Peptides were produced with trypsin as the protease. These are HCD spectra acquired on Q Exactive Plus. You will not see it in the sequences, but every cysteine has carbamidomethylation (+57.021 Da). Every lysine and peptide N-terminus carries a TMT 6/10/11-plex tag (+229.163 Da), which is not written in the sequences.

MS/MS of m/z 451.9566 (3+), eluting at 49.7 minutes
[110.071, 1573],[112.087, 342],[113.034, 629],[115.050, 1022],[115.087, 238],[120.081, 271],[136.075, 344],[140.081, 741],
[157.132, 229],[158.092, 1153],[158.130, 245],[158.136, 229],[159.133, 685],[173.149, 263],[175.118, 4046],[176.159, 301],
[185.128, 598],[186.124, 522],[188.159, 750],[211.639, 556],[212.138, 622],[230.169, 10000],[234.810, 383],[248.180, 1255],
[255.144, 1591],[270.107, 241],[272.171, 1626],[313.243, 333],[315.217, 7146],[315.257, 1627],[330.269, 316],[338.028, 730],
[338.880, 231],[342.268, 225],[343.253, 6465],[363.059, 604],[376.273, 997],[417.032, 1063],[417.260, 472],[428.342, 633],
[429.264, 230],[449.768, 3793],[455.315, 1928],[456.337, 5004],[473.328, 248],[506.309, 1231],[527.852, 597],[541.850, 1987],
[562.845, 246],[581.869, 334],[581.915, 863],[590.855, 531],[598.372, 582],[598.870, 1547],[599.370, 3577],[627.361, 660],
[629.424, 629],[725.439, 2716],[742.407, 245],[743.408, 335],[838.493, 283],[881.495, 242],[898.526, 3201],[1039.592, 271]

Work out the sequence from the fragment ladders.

A precursor at m/z 451.9566 with charge 3+ means a neutral mass of 1352.848 Da.

y series, C-terminal residue first, counted from water plus a proton (19.018):
y1 175.118: +156.100 = R
y2 272.171: +97.053 = P
y3 629.424: +357.253 = K(+229.16)
y? 898.526: +269.102 = a gap of unknown composition
Subtract the last y ion from the whole peptide (MH+): 455.33 = maybe L/I + L/I, after taking off the terminal +229.16

From a start of one proton (1.007), the b ions read from the N-terminal end:
b1 343.253: +342.246 = L/I with the terminal +229.16
b2 456.337: +113.084 = L/I
b? 725.439: +269.102 = a gap of unknown composition
From the final b ion to the full peptide (MH+, water subtracted): 610.41 = a gap of unknown composition

Result: LL(269.102 Da)KPR, incomplete where a mass is shown. L = Leu or Ile.

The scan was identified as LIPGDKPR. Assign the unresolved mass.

269.102 Da is PGD, whose residues add up to 269.101.
The peptide's calculated mass is 1352.855 Da.

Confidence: firm, 98%
Peak annotations:
immonium R-NH3 112.087
y1-NH3 158.092
y1 175.118
cleaved tag 230.169
y2-NH3 255.144
PGD internal 270.107
y2 272.171
y3++ 315.217
a1 315.257
b1 343.253
a2 428.342
y6++ 449.768
KP internal 455.315
b2 456.337
y7++ 506.309
b6++ 541.850
b7-NH3++ 581.869
PGDK internal 627.361
y3 629.424
b5 725.439
y6-NH3 881.495
y6 898.526